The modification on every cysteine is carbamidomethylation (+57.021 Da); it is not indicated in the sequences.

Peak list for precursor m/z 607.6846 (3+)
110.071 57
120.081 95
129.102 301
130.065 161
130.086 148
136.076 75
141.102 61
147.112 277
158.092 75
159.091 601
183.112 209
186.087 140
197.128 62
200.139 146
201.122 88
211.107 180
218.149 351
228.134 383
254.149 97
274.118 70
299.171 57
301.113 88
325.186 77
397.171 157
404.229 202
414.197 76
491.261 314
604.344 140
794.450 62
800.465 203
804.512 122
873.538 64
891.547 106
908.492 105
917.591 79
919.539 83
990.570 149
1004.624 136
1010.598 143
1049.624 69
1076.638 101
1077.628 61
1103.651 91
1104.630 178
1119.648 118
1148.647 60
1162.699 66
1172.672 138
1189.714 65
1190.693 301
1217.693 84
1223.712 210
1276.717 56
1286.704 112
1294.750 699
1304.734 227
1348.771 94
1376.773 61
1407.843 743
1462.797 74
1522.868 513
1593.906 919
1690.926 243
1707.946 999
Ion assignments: 147.112 [y1]; 218.149 [y2]; 404.229 [y3]; 491.261 [y4]; 604.344 [y5]; 800.465 [y7]; 1010.598 [y9]; 1223.712 [y11]; 1294.750 [y12]; 1407.843 [y13]; 1522.868 [y14]; 1593.906 [y15]; 1707.946 [y16]; 228.134 [b2]; 299.171 [b3]; 414.197 [b4]; 908.492 [b9]; 1217.693 [b12]; 129.102 [y1-H2O]; 130.086 [y1-NH3]; 201.122 [y2-NH3]; 1690.926 [y16-NH3]; 211.107 [b2-NH3]; 397.171 [b4-NH3]; 200.139 [a2]; 158.092 [internal NA-CO]; 186.087 [internal NA]; 197.128 [internal PV]; 274.118 [internal SW]; 301.113 [internal NAD]; 159.091 [imm(W)]
Interpretation: INADIAGRPLPVISWAK
Probability correct: 0.99
Error: +0.6 ppm | Intensity explained: 71% | Bonds covered: 14 of 16 | Source protein: Titin (Ttn, A2ASS6) | Position in protein: 27598-27614 | Neutral mass: 1820.032 Da | Residues whose order the peaks leave open: G7-R8, P11-V12

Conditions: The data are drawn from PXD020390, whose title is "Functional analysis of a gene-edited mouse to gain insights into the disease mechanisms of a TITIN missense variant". The sample under study is from Mus musculus. Sample conditions: material: heart. Protease: trypsin. Note that the instrument was Q Exactive.